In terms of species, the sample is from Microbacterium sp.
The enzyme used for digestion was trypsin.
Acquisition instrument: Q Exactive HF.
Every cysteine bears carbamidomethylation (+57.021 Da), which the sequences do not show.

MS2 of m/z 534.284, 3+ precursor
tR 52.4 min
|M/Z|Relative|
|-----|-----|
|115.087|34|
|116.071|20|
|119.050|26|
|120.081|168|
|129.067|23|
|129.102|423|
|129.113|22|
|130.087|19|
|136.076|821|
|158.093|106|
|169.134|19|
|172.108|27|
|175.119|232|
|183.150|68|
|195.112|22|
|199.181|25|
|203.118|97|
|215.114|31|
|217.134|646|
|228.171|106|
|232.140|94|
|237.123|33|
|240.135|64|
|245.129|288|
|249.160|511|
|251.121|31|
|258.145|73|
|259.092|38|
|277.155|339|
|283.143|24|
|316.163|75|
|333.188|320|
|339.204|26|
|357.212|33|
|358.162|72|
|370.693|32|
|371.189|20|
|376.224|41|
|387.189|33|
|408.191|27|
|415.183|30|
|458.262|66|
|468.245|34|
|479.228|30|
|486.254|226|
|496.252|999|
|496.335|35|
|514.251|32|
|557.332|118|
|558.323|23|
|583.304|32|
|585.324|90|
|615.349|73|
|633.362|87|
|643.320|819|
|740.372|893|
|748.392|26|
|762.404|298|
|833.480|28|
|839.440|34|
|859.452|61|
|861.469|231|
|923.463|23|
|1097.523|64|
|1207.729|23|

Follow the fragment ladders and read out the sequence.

Precursor m/z 534.284, charge 3+, neutral mass 1599.830 Da.

Beginning at water plus a proton (19.018), read the y ions from the C-terminus:
y1 175.119: +156.101 = R
y2 232.140: +57.021 = G
y3 333.188: +101.048 = T
y4 496.252: +163.064 = Y
y5 643.320: +147.068 = F
y6 740.372: +97.052 = P
y7 839.440: +99.068 = V
y9 1097.523: +258.083 = possibly E + E
Last y -> MH+ (whole peptide): 503.31 = an open gap

b ladder from the N-terminus, baseline proton = 1.007:
b2 277.155: +276.148 = a gap, perhaps L/I + Y
b3 376.224: +99.069 = V
b5 633.362: +257.138 = a gap, perhaps E + K, or R + T
b6 762.404: +129.042 = E
b7 861.469: +99.065 = V

Joining the ladders at b 376.224 and y 1097.523: 128.10 = K
Joining the ladders at b 633.362 and y 1097.523: 129.04 = E

These steps get as far as [276.148]VKEEVPFYTGR, leaving the gaps open.

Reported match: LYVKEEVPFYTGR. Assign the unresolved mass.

LY weighs 276.147, for the gap of 276.148.
Peptide mass: 1599.830 Da (calculated).

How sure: almost certain, 99%
Identified fragments: 496.252 [y4] | 740.372 [y6] | 136.076 [Imm-Y] | 643.320 [y5] | 217.134 [internal-PF-CO] | 249.160 [a2] | 277.155 [b2] | 333.188 [y3] | 762.404 [b6] | 245.129 [internal-PF] | 175.119 [y1] | 861.469 [b7] | 486.254 [internal-VKEE] | 120.081 [Imm-F] | 228.171 [internal-VK] | 158.093 [y1-NH3] | 232.140 [y2] | 633.362 [b5] | 316.163 [y3-NH3] | 258.145 [internal-KE] | 615.349 [b5-H2O] | 358.162 [internal-EEV] | 240.135 [internal-KE-H2O] | 1097.523 [y9] | 376.224 [b3] | 259.092 [internal-EE] | 839.440 [y7] | 387.189 [internal-KEE] | 357.212 [internal-VKE] | 370.693 [y6^2] | 215.114 [y2-NH3] | 479.228 [y4-NH3] | 833.480 [a7] | 408.191 [internal-PFY] | 339.204 [internal-VKE-H2O] | 129.113 [Imm-R]